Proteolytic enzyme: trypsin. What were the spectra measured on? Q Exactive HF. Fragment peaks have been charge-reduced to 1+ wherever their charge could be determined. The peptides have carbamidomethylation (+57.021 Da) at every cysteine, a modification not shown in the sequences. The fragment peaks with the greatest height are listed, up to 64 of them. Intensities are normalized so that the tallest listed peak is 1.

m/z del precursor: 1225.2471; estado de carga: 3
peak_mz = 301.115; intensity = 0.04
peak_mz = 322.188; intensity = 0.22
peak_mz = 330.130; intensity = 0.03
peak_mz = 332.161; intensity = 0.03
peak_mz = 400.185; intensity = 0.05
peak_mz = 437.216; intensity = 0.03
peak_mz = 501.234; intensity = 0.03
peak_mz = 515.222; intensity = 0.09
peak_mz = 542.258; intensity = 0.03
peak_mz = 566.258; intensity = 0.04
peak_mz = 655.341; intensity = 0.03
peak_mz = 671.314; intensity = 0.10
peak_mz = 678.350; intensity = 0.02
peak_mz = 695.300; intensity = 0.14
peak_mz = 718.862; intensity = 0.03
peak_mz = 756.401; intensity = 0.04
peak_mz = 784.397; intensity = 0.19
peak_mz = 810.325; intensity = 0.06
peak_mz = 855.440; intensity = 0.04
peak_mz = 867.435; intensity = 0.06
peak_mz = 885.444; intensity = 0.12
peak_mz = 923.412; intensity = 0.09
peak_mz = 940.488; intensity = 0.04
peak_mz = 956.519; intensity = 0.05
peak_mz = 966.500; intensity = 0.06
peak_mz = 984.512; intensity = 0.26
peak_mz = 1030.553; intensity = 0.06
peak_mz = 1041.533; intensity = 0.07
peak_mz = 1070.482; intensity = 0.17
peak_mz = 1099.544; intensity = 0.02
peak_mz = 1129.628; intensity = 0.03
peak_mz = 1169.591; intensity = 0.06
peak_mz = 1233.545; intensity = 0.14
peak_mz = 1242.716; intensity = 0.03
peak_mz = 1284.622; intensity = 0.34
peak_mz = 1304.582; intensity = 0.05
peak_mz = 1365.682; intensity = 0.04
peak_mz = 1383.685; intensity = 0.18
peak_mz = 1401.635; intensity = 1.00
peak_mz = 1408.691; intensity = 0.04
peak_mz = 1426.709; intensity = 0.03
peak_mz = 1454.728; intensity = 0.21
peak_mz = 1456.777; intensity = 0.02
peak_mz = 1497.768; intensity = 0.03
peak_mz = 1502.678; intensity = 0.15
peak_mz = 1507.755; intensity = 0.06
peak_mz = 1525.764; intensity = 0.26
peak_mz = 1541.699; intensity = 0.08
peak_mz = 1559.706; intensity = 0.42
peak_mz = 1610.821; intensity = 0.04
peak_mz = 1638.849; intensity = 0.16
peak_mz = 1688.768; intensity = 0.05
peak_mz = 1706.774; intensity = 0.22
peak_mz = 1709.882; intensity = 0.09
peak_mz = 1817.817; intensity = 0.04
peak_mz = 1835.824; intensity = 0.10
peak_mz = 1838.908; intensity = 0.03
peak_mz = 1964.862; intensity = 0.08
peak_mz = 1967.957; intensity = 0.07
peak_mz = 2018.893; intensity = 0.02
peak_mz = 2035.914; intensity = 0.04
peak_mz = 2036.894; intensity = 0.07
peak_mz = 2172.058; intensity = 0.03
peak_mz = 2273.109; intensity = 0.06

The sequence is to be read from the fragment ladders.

Taking the precursor at m/z 1225.2471 with its charge of 3+, we get a neutral mass of 3672.719 Da.

In the y series, reading runs from the C-terminus and begins at water plus a proton (19.018):
y2 322.188: +303.170 = maybe F + R; order not shown
y3 437.216: +115.028 = D
y4 566.258: +129.042 = E
y5 695.300: +129.042 = E
y6 810.325: +115.025 = D
y7 923.412: +113.087 = L/I
y8 1070.482: +147.070 = F
y9 1233.545: +163.063 = Y
y10 1304.582: +71.037 = A
y11 1401.635: +97.053 = P
y12 1502.678: +101.043 = T
y13 1559.706: +57.028 = G
y14 1706.774: +147.068 = F
y15 1835.824: +129.050 = E
y16 1964.862: +129.038 = E
The gap from the last y ion to the whole peptide (MH+) is 1708.86, which corresponds to an unread stretch

b series, N-terminal residue first, counted from a proton (1.007):
b? 515.222: +514.215 = an unread stretch
b? 671.314: +156.092 = maybe R, or G + V; order not shown
b? 784.397: +113.083 = L/I
b? 885.444: +101.047 = T
b? 984.512: +99.068 = V
b? 1041.533: +57.021 = G
b? 1169.591: +128.058 = maybe Q, or A + G; order not shown
b? 1284.622: +115.031 = D
b? 1383.685: +99.063 = V
b? 1454.728: +71.043 = A
b? 1525.764: +71.036 = A
b? 1638.849: +113.085 = L/I
b? 1709.882: +71.033 = A
b? 1967.957: +258.075 = possibly E + E
b? 2172.058: +204.101 = maybe F + G; order not shown
b? 2273.109: +101.051 = T

What the steps support is (514.215 Da)(156.092 Da)LTVG(128.058 Da)DVAALAEEFGTPAYFLDEED(303.170 Da); they leave the rest open. Mass does not tell L from I, so L stands for either.

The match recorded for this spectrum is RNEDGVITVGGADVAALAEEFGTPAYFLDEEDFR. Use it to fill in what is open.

RNED accounts for the 514.215 gap (calc. 514.214).
GV accounts for the 156.092 gap (calc. 156.090).
GA accounts for the 128.058 gap (calc. 128.059).
FR accounts for the 303.170 gap (calc. 303.170).
The peptide's calculated mass is 3672.722 Da.

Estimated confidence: 99%
Fragment assignments: [(322.19, "y2+"), (437.22, "y3+"), (566.26, "y4+"), (695.30, "y5+"), (810.33, "y6+"), (923.41, "y7+"), (1070.48, "y8+"), (1233.55, "y9+"), (1304.58, "y10+"), (1401.64, "y11+"), (1502.68, "y12+"), (1559.71, "y13+"), (1706.77, "y14+"), (1835.82, "y15+"), (1964.86, "y16+"), (515.22, "b4+"), (671.31, "b6+"), (784.40, "b7+"), (885.44, "b8+"), (984.51, "b9+"), (1041.53, "b10+"), (1169.59, "b12+"), (1284.62, "b13+"), (1383.69, "b14+"), (1454.73, "b15+"), (1525.76, "b16+"), (1638.85, "b17+"), (1709.88, "b18+"), (855.44, "b18++"), (1967.96, "b20+"), (2172.06, "b22+"), (2273.11, "b23+"), (1541.70, "y13-H2O+"), (1688.77, "y14-H2O+"), (1817.82, "y15-H2O+"), (867.44, "b8-H2O+"), (966.50, "b9-H2O+"), (1365.68, "b14-H2O+"), (718.86, "b15-H2O++"), (1507.76, "b16-H2O+"), (756.40, "a7+"), (956.52, "a9+"), (1497.77, "a16+"), (301.12, "internal GGAD"), (330.13, "internal AEE"), (332.16, "internal PAY")]